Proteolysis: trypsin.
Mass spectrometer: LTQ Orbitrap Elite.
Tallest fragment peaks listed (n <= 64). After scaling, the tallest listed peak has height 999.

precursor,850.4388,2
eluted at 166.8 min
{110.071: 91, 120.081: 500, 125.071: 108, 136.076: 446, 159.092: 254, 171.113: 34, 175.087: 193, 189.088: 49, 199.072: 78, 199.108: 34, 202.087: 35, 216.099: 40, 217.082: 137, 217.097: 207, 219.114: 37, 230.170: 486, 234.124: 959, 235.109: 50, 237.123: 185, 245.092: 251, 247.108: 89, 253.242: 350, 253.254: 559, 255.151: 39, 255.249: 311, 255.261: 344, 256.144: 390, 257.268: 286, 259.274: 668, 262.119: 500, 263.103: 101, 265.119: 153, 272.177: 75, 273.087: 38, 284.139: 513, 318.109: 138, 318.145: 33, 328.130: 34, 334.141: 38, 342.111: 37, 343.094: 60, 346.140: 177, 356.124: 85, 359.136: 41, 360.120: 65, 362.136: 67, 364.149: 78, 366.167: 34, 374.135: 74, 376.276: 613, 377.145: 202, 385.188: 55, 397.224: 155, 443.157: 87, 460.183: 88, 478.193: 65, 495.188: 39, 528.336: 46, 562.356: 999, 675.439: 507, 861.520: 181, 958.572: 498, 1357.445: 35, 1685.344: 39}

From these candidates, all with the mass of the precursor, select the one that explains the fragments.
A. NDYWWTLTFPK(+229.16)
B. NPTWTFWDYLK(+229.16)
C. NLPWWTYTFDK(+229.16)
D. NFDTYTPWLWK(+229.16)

D = NFDTYTPWLWK(+229.16). Looking at matched b and y ions, we get 1 for A, 1 for B, 1 for C and 8 for D.

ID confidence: near certain
Ion assignments:
mz,ion
120.081,imm F
136.076,imm Y
159.092,imm W
171.113,internal-TP-CO
189.088,internal-DT-CO
199.072,internal-DT-H2O
199.108,internal-TP
217.082,internal-DT
230.170,intact tag
234.124,a2
235.109,internal-FD-CO
237.123,internal-TY-CO
245.092,b2-NH3
247.108,internal-TY-H2O
256.144,internal-PW-CO
262.119,b2
263.103,internal-FD
265.119,internal-TY
284.139,internal-PW
346.140,internal-FDT-H2O
359.136,b3-H2O
360.120,b3-NH3
364.149,internal-FDT
366.167,internal-TYT
376.276,y1
377.145,b3
385.188,internal-TPW
397.224,internal-PWL
460.183,b4-H2O
478.193,b4
562.356,y2
675.439,y3
861.520,y4
958.572,y5